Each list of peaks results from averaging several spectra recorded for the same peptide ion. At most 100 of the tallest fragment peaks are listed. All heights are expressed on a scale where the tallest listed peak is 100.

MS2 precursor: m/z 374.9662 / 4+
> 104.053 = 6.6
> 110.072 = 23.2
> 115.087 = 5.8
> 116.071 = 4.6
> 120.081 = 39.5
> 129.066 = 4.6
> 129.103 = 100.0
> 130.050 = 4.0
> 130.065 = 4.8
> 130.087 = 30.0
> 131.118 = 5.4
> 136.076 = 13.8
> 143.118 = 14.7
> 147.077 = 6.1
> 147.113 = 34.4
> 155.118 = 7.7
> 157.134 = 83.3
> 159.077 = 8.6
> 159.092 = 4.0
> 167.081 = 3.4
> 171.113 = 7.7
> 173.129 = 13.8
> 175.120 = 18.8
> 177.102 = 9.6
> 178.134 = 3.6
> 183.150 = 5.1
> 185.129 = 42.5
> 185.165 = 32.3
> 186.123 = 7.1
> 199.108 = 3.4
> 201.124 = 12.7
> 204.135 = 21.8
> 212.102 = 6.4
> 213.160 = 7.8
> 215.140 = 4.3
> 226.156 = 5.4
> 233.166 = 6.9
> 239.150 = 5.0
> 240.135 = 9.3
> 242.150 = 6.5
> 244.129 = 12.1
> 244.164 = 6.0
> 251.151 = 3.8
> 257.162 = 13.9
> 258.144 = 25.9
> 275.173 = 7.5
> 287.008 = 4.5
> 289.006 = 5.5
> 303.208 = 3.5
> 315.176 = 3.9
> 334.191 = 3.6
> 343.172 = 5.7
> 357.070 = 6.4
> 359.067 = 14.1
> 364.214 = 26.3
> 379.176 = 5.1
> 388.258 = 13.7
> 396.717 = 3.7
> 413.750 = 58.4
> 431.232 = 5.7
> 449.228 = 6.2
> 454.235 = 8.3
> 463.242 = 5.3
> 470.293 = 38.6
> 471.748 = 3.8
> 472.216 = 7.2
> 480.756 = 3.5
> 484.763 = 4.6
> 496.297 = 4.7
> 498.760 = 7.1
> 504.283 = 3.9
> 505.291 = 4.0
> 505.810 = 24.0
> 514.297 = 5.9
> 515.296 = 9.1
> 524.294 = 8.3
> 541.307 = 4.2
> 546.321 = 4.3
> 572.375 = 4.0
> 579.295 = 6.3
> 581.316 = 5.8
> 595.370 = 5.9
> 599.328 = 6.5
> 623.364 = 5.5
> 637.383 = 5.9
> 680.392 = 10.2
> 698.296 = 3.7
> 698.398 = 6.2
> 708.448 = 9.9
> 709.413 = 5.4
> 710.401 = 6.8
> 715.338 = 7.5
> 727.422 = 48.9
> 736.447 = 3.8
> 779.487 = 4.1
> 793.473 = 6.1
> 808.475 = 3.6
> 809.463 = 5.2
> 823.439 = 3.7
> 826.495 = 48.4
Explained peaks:
  147.113 y1 +K
  275.173 y2 +Q
  388.258 y3 +L
  572.375 y5 +AL
  343.172 b3 +DAR
  472.216 b4 +E
  698.296 b6 +PE
  463.242 b8++ +KV
  498.760 b9++ +A
  129.103 y1-H2O
  130.087 y1-NH3
  257.162 y2-H2O
  258.144 y2-NH3
  186.123 y3-NH3++
  454.235 b8-H2O++
  159.077 a2
  315.176 a3
Peptide: DAREPEKVALLQK
Confidence: 0.90
Chemical formula: C65H113N19O21; Calculated mass: 1495.8358 Da; Explained intensity: 23%; Cleavages seen: 8 of 12; Taxon: Escherichia coli

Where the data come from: The sample derives from Escherichia coli. Fragmentation technique: HCD.